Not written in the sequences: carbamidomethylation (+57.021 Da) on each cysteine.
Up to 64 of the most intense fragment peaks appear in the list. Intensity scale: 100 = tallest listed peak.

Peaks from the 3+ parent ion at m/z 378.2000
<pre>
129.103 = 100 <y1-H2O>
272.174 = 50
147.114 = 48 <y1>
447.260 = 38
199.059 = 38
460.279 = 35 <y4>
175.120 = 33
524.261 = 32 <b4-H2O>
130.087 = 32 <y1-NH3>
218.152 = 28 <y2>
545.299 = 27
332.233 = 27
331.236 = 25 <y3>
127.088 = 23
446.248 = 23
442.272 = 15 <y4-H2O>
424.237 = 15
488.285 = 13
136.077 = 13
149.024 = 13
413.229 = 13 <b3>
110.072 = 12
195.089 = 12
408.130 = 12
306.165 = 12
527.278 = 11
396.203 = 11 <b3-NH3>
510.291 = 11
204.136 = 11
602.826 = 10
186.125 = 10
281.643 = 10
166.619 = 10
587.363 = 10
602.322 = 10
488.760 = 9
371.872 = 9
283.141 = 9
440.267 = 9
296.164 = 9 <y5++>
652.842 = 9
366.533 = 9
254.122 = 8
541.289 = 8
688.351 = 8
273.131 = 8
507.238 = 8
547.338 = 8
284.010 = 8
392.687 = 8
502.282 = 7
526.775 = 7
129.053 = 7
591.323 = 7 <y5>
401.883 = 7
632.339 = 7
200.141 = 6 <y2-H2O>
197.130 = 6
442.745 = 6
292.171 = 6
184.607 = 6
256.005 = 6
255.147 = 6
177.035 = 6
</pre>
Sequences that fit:
1. QRQQ[Deamidated]MELAK [0.50]
2. QRQQMELAK picked at isotope +1 [0.25]
3. Q[Deamidated]RQQMELAK [0.20]
Protein's organism: Homo sapiens
Precursor neutral mass: 1131.578 Da

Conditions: The sample was obtained from Homo sapiens. Proteolytic enzyme: trypsin. Fragmentation method: HCD.